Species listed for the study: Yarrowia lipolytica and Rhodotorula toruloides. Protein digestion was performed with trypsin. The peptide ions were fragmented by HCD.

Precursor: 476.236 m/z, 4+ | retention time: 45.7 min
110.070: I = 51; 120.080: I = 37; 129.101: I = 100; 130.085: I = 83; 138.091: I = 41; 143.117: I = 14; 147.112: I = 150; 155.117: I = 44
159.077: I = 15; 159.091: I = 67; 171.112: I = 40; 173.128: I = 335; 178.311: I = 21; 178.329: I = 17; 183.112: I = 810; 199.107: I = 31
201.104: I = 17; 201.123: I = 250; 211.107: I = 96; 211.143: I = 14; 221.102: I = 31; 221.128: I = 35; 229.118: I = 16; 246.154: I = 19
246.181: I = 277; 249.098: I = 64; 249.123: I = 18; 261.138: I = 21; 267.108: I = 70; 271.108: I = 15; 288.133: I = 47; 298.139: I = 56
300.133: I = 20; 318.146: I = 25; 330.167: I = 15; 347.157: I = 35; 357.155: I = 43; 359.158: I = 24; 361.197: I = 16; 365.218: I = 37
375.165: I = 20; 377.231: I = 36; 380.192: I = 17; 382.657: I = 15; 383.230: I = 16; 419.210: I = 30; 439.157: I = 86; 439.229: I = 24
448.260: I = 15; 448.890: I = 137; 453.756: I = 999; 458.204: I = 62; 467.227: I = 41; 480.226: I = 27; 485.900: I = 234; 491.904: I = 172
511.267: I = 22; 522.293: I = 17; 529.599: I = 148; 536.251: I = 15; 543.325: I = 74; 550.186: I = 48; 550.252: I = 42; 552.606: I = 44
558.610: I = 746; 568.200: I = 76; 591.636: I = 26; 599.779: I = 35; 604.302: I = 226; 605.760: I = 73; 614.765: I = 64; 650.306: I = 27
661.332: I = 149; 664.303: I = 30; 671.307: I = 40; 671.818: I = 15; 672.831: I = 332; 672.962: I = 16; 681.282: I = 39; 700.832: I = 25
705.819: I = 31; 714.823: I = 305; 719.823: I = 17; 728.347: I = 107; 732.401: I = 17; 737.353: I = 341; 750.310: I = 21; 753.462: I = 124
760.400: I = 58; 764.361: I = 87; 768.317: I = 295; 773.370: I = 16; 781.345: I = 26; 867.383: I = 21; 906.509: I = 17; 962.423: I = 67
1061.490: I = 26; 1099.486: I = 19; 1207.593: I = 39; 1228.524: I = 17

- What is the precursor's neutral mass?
  In daltons, 1900.915, from (m/z − 1.00728) × 4.

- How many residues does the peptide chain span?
  A total of 16 residues.

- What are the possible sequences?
  EVSIEHGEDVREFEVK
Conf.: secure, 99%

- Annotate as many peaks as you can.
  110.070 -> imm H; 120.080 -> imm F; 129.101 -> y1-H2O; 130.085 -> y1-NH3; 147.112 -> y1; 201.123 -> a2; 211.107 -> b2-H2O; 229.118 -> b2; 246.181 -> y2; 249.098 -> int EH-H2O; 267.108 -> int EH; 298.139 -> b3-H2O; 330.167 -> int SIE; 380.192 -> int IEH; 419.210 -> y14++++; 439.157 -> int HGED; 448.890 -> y11+++; 453.756 -> y7++; 467.227 -> int SIEH; 491.904 -> y12+++; 511.267 -> y8++; 522.293 -> y4; 529.599 -> y13+++; 558.610 -> y14+++; 591.636 -> y15+++; 604.302 -> y10++; 672.831 -> y11++; 728.347 -> y12-H2O++; 737.353 -> y12++; 764.361 -> b13++; 906.509 -> y7; 1207.593 -> y10